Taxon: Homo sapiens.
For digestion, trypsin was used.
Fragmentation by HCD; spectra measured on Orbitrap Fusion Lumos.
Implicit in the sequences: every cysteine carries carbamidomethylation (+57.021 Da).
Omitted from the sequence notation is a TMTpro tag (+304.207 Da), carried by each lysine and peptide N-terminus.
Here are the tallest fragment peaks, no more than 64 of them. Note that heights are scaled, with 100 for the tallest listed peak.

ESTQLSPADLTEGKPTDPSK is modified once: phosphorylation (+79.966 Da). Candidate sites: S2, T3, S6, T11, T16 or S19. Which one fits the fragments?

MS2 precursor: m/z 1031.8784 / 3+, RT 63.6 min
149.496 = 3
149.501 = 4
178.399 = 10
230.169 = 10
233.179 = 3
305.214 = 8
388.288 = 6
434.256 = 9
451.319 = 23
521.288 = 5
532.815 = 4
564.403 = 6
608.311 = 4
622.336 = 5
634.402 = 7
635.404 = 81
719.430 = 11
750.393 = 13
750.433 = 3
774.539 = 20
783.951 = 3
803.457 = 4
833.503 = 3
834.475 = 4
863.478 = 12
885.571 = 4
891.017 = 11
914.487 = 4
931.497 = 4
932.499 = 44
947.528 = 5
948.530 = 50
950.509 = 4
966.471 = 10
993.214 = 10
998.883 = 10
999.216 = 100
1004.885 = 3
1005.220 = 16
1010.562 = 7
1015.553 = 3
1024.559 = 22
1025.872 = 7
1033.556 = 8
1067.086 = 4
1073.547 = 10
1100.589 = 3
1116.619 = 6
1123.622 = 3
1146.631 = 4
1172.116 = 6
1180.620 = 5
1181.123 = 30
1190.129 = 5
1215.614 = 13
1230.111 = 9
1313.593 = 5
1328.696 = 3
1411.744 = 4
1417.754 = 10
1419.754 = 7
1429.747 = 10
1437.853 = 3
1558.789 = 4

The ion evidence from b3+ at 622.336, b4+ at 750.393 and b5+ at 863.478 matches a modified S6 and not a modification on T3. S6 accounts for b2+ at 521.288, b4+ at 750.393 and b5+ at 863.478, which S2 cannot do. y10++ at 834.475, y11++ at 891.017 and b9+ at 1313.593 will fit S6 but will not fit T11. The modification resides on S6; written in full, ESTQLS(ph)PADLTEGKPTDPSK.

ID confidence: 99%
Explained peaks: {"y1+": 451.319, "y3+": 635.404, "y4+": 750.433, "y6+": 948.530, "y8+": 1437.853, "y8++": 719.430, "y9++": 783.951, "y10++": 834.475, "y11++": 891.017, "b1+": 434.256, "b2+": 521.288, "b3+": 622.336, "b4+": 750.393, "b5+": 863.478, "b9+": 1313.593, "b14++": 1073.547, "b17++": 1230.111, "y6-NH3+": 931.497, "y15-H3PO4++": 1067.086, "b6-H3PO4+": 932.499, "b8-H3PO4+": 1100.589, "b9-H3PO4+": 1215.614, "b10-H3PO4+": 1328.696, "b11-H3PO4+": 1429.747, "b12-H3PO4+": 1558.789, "b14-H3PO4++": 1024.559, "b17-H3PO4++": 1181.123, "precursor-H3PO4+++": 999.216, "precursor-H2O+++": 1025.872, "tag ion": 305.214}